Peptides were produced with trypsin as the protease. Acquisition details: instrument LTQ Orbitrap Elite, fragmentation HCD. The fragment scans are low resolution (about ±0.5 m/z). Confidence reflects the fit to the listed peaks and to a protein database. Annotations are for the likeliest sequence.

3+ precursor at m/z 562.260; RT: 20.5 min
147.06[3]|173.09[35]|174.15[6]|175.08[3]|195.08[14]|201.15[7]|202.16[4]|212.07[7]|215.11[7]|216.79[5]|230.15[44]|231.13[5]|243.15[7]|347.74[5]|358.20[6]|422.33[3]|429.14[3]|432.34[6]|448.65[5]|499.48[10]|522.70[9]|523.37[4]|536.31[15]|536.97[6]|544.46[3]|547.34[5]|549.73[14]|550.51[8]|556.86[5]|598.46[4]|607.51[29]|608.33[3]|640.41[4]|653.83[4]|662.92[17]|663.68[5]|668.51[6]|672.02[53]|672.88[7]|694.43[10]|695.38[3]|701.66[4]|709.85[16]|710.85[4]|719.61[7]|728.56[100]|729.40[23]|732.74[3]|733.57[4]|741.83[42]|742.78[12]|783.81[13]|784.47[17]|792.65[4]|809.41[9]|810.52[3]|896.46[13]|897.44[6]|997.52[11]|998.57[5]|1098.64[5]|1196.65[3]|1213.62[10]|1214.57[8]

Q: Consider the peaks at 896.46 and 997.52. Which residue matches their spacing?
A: The interval measures 101.06 and matches threonine (T), residue mass 101.05.

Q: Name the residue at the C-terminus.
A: Lysine (K).

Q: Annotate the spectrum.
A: 147.06 is y1 | 432.34 is y3 | 216.79 is y3^2 | 547.34 is y4 | 694.43 is y5 | 347.74 is y5^2 | 809.41 is y6 | 896.46 is y7 | 997.52 is y8 | 499.48 is y8^2 | 1098.64 is y9 | 549.73 is y9^2 | 1213.62 is y10 | 607.51 is y10^2 | 672.02 is y11^2 | 728.56 is y12^2 | 792.65 is y13^2 | 230.15 is b2 | 662.92 is y11-H2O^2 | 212.07 is b2-H2O | 783.81 is y13-NH3^2 or y13-H2O^2 | 695.38 is y5+i | 810.52 is y6+i | 897.44 is y7+i | 998.57 is y8+i | 1214.57 is y10+i

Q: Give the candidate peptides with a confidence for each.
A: {"TQIEDTTSDFDREK": "high"}